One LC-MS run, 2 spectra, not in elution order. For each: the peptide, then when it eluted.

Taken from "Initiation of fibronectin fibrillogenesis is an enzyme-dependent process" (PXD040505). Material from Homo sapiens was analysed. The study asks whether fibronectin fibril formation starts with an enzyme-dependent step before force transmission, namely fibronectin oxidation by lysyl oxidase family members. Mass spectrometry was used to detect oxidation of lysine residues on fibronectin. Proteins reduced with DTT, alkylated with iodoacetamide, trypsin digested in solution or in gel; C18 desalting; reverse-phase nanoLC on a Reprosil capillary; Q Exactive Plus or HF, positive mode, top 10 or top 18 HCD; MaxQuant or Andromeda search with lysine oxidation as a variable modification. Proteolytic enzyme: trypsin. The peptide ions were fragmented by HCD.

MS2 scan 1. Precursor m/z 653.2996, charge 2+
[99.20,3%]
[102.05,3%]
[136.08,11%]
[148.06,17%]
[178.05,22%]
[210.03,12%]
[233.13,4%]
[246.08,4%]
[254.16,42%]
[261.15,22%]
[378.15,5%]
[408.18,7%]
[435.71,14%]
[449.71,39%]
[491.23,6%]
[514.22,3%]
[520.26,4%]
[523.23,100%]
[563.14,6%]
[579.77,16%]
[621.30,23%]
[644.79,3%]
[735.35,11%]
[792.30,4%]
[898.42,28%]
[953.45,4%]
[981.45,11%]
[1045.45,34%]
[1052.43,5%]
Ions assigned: y(1) +E (148.06) | y(2) +L (261.15) | y(3) +M[+15.9949] (408.18) | y(9) (1052.43) | b(2) +RP (254.16) | b(4) +HE (520.26) | b(7) +TGG (735.35) | b(8) +Y (898.42) | b(8) 2+ (449.71) | b(9) +M[+15.9949] (1045.45) | b(9) 2+ (523.23) | b(10) 2+ +L (579.77) | b(9)-CH4SO (981.45) | b(9)-H2O 2+ (514.22) | parent-CH4SO 2+ (621.30) | immonium E (102.05) | immonium Y (136.08)
Peptide matches: {"RPHETGGYM[+15.9949]LE": "99%"}
Retention time: 23.1 min

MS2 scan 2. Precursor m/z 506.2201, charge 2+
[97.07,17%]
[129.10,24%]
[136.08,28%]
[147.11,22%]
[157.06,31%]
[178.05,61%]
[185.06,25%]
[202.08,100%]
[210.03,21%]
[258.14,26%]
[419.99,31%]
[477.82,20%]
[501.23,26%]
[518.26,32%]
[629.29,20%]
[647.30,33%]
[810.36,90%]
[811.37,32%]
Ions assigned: y(1) +K (147.11) | y(4) +QDQ (518.26) | y(5) +E (647.30) | y(6) +Y (810.36) | b(2) +SN (202.08) | y(1)-H2O (129.10) | y(2)-NH3 (258.14) | y(4)-NH3 (501.23) | y(5)-H2O (629.29) | b(2)-NH3 (185.06) | immonium Y (136.08)
Peptide matches: {"SNYEQDQK": "99%"}
Retention time: 13.8 min